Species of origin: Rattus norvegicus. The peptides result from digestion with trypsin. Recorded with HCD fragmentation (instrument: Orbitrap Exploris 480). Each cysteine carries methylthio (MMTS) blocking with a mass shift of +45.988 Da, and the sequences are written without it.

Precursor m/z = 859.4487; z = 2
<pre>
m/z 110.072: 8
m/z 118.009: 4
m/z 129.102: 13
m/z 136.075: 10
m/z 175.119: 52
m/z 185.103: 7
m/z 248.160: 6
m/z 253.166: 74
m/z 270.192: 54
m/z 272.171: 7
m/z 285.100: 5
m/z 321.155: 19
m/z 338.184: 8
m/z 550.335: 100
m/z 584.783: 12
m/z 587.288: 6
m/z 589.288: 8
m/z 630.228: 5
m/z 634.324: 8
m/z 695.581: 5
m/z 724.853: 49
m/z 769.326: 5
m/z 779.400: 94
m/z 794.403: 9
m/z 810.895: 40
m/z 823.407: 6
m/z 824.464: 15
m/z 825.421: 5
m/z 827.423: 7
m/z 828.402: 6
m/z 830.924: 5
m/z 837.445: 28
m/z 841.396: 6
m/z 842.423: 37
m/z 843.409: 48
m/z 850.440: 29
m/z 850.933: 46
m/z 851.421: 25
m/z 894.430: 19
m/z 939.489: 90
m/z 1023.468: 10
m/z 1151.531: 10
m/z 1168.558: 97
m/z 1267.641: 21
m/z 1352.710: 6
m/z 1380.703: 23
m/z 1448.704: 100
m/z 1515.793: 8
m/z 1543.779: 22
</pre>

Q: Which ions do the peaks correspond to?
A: 175.119 [y1 +R], 338.184 [y2 +Y], 550.335 [y4 +VI], 779.400 [y7 +GGD], 894.430 [y8 +D], 1023.468 [y9 +E], 1151.531 [y10 +Q], 1448.704 [y13 +PTV], 724.853 [y13++], 270.192 [b2 +IR], 824.464 [b7], 939.489 [b8 +D], 1168.558 [b11 +GGD], 584.783 [b11++], 1267.641 [b12 +V], 634.324 [b12++], 1380.703 [b13 +I], 1543.779 [b14 +Y], 321.155 [y2-NH3], 253.166 [b2-NH3], 1352.710 [a13], 850.440 [prec-H2O++], 850.933 [prec-NH3++], 136.075 [Imm-Y]

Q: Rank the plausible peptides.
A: IRPTVQEDGGDVIYR
Match probability: 0.99